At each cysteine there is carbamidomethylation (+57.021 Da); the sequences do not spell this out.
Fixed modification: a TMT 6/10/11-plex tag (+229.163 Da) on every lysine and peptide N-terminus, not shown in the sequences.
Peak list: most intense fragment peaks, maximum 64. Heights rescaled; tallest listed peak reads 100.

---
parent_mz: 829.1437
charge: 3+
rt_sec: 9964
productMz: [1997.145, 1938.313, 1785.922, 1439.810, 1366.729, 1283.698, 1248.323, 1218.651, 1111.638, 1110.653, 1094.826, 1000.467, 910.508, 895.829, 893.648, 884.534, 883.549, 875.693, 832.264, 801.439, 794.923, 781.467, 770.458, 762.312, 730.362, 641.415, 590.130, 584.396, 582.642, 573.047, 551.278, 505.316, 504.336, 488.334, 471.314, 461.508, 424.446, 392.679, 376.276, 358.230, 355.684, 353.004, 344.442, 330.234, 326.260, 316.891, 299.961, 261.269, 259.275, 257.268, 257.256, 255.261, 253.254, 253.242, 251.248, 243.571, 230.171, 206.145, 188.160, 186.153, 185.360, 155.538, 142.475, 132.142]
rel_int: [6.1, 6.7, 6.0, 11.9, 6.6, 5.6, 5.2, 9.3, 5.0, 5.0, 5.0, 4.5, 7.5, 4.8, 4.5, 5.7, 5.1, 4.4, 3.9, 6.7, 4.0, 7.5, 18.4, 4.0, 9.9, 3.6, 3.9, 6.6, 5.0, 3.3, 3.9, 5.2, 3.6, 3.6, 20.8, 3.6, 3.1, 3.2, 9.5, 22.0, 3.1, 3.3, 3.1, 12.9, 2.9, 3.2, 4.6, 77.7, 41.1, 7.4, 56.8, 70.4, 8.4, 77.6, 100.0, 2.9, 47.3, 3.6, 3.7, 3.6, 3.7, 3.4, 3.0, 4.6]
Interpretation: QLLGELYGDKEYLEK
How sure: 99%
Modifications: only the fixed ones
Chemical formula: C106[13C]12H188N21[15N]3O33
Precursor error: +0.3 ppm
Explained intensity: 23%
Cleavages seen: 12 of 14
Source protein: Outer dynein arm-docking complex subunit 4 (MGAL_10B020476, A0A8B6DRX3)
Location: 216-230
Protein's organism: Mytilus galloprovincialis
Precursor neutral mass: 2484.409 Da
Stretches of unproven order: G8-D9, Y12-L13
Annotated peaks: 230.171 is cleaved tag, 330.234 is a1, 358.230 is b1, 376.276 is y1, 471.314 is b2, 505.316 is y2, 584.396 is b3, 641.415 is b4, 770.458 is b5, 781.467 is y4, 883.549 is b6, 910.508 is y5, 1218.651 is b9, 1439.810 is y8

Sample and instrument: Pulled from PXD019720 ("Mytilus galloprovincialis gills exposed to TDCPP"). The analysed material came from Mytilus galloprovincialis. Sample details: run type: fraction series; material: gills; mixed conditions: control, solvent control (acetone) and TDCPP 10 µg/L at 7 and 28 days; extract: high pH reversed-phase peptide fraction; fraction: fraction 5. Enzyme used for proteolysis: trypsin. The spectra were recorded on LTQ Orbitrap Elite.